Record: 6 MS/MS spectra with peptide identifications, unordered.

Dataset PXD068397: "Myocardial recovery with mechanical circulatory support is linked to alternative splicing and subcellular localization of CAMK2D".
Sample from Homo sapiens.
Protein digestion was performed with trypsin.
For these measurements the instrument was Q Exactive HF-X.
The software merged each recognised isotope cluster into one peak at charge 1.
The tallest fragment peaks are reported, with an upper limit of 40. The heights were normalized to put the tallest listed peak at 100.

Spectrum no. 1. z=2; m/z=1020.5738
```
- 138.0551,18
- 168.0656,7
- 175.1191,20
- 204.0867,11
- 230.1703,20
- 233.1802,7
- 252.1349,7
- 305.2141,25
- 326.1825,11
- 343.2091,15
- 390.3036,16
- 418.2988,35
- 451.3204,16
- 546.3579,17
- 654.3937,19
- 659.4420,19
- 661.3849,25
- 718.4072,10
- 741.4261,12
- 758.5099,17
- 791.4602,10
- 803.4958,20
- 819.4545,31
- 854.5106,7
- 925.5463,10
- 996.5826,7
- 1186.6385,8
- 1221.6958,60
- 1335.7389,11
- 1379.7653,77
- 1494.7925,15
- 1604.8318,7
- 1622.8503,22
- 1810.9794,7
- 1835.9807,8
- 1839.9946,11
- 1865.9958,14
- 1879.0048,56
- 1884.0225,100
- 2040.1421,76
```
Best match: (tmtpro)-LQDGTPQAALSPLTPAR [0.99]
Precursor error: -0.3 ppm
Species: Homo sapiens
Observed mass: 2039.133 Da
Matched peaks:
| m/z | ion |
|---|---|
| 175.1191 | y1 |
| 343.2091 | y3 |
| 654.3937 | y6 |
| 741.4261 | y7 |
| 854.5106 | y8 |
| 925.5463 | y9 |
| 996.5826 | y10 |
| 1221.6958 | y12 |
| 1379.7653 | y14 |
| 1494.7925 | y15 |
| 1622.8503 | y16 |
| 418.2988 | b1 |
| 546.3579 | b2 |
| 661.3849 | b3 |
| 718.4072 | b4 |
| 819.4545 | b5 |
| 1186.6385 | b9 |
| 326.1825 | y3-NH3 |
| 1604.8318 | y16-H2O |
| 390.3036 | a1 |
| 791.4602 | a5 |
| 2040.1421 | prec |
| 305.2141 | whole tag |

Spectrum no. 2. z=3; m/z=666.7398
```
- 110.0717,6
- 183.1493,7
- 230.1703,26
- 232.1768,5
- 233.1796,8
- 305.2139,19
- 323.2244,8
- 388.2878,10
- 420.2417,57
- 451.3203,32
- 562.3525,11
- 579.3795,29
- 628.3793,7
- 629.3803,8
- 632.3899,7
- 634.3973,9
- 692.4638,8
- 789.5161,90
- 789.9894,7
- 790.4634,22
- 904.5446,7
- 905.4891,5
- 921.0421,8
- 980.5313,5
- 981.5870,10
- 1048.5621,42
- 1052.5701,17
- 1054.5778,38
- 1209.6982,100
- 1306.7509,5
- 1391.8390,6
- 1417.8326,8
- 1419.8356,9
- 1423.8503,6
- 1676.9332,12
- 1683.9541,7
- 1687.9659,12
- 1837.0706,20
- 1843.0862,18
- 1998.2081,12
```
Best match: (tmtpro)-DK(tmtpro)EGTPPLTK(tmtpro) [0.90]
Precursor error: -0.2 ppm
Species: Homo sapiens
Observed mass: 1997.198 Da
Matched peaks:
| m/z | ion |
|---|---|
| 451.3203 | y1 |
| 789.9894 | y9²⁺ |
| 420.2417 | b1 |
| 981.5870 | b3 |
| 1998.2081 | prec |
| 305.2139 | whole tag |

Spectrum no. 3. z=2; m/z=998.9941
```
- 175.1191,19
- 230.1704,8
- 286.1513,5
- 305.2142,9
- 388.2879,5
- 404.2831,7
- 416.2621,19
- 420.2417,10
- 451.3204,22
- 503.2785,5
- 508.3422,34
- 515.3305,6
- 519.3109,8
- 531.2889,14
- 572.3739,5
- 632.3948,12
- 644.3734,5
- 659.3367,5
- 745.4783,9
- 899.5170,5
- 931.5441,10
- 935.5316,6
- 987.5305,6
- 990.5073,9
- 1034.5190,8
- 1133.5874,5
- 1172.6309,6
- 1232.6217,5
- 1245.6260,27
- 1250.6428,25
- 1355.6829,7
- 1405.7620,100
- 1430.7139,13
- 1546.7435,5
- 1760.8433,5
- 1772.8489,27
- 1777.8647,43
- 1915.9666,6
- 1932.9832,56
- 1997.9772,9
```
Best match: (tmtpro)-M(ox)DEESAQIEEVLQR [0.90]
Precursor error: -0.4 ppm
Species: Homo sapiens
Observed mass: 1995.974 Da
Matched peaks:
| m/z | ion |
|---|---|
| 175.1191 | y1 |
| 416.2621 | y3 |
| 515.3305 | y4 |
| 644.3734 | y5 |
| 1172.6309 | y10 |
| 1430.7139 | y12 |
| 286.1513 | y2-NH3 |
| 503.2785 | b2-CH4SO |
| 305.2142 | whole tag |

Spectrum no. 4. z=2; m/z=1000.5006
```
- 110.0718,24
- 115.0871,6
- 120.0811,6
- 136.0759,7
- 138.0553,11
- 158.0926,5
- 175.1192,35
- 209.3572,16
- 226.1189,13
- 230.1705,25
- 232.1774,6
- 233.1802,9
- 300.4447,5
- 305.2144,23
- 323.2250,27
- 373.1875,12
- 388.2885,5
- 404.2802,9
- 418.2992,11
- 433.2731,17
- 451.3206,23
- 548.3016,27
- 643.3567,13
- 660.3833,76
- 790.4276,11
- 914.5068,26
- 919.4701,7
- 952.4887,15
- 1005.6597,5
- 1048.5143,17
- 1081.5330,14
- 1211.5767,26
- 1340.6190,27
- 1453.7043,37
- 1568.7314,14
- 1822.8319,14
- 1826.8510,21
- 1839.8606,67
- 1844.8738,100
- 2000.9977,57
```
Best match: (tmtpro)-QDLEEEYEPQFLR [0.99]
Precursor error: +0.4 ppm
Species: Homo sapiens
Observed mass: 1998.987 Da
Matched peaks:
| m/z | ion |
|---|---|
| 175.1192 | y1 |
| 660.3833 | y5 |
| 952.4887 | y7 |
| 1081.5330 | y8 |
| 433.2731 | b1 |
| 548.3016 | b2 |
| 790.4276 | b4 |
| 919.4701 | b5 |
| 1048.5143 | b6 |
| 1211.5767 | b7 |
| 1340.6190 | b8 |
| 158.0926 | y1-NH3 |
| 643.3567 | y5-NH3 |
| 373.1875 | internal PQF |
| 120.0811 | F immonium |
| 136.0759 | Y immonium |
| 305.2144 | whole tag |

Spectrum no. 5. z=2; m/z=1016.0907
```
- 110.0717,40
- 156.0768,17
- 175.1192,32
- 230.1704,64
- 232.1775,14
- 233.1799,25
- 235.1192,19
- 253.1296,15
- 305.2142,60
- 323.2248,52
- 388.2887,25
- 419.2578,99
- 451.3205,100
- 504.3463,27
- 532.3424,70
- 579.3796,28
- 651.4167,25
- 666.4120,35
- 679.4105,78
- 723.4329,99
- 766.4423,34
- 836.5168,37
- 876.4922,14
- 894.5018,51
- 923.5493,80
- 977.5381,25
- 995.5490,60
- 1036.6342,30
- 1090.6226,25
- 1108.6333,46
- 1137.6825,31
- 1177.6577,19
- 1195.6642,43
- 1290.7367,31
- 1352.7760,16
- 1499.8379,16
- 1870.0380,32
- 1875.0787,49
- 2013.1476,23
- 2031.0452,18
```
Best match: (tmtpro)-NLFSQTLSLGSQK(tmtpro) [0.99]
Precursor error: +0.5 ppm
Species: Homo sapiens
Observed mass: 2030.167 Da
Matched peaks:
| m/z | ion |
|---|---|
| 451.3205 | y1 |
| 579.3796 | y2 |
| 666.4120 | y3 |
| 723.4329 | y4 |
| 836.5168 | y5 |
| 923.5493 | y6 |
| 1036.6342 | y7 |
| 1137.6825 | y8 |
| 1352.7760 | y10 |
| 1499.8379 | y11 |
| 419.2578 | b1 |
| 532.3424 | b2 |
| 679.4105 | b3 |
| 766.4423 | b4 |
| 894.5018 | b5 |
| 995.5490 | b6 |
| 1108.6333 | b7 |
| 1195.6642 | b8 |
| 876.4922 | b5-H2O |
| 977.5381 | b6-H2O |
| 1090.6226 | b7-H2O |
| 1177.6577 | b8-H2O |
| 1290.7367 | b9-H2O |
| 504.3463 | a2 |
| 651.4167 | a3 |
| 305.2142 | whole tag |

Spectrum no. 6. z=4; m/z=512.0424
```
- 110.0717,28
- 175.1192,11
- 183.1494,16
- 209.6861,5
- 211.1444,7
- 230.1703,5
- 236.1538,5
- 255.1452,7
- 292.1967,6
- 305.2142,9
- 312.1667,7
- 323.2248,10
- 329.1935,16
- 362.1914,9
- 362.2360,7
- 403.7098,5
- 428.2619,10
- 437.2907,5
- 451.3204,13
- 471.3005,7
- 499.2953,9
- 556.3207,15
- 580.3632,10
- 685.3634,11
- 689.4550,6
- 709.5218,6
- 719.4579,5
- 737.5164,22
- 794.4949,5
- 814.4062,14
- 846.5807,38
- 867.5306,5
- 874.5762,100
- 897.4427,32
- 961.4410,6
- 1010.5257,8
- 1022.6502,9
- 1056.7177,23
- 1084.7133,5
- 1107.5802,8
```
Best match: (tmtpro)-K(tmtpro)HPLM(ox)EEQVGPR [0.99]
Precursor error: +1.0 ppm
Species: Homo sapiens
Observed mass: 2044.140 Da
Matched peaks:
| m/z | ion |
|---|---|
| 175.1192 | y1 |
| 329.1935 | y3 |
| 428.2619 | y4 |
| 556.3207 | y5 |
| 685.3634 | y6 |
| 814.4062 | y7 |
| 961.4410 | y8 |
| 737.5164 | b1 |
| 874.5762 | b2 |
| 292.1967 | b2³⁺ |
| 1084.7133 | b4 |
| 255.1452 | y2-NH3 |
| 312.1667 | y3-NH3 |
| 897.4427 | y8-CH4SO |
| 1010.5257 | y9-CH4SO |
| 1107.5802 | y10-CH4SO |
| 709.5218 | a1 |
| 846.5807 | a2 |
| 1056.7177 | a4 |
| 183.1494 | internal PL-CO |
| 211.1444 | internal PL |
| 110.0717 | H immonium |
| 305.2142 | whole tag |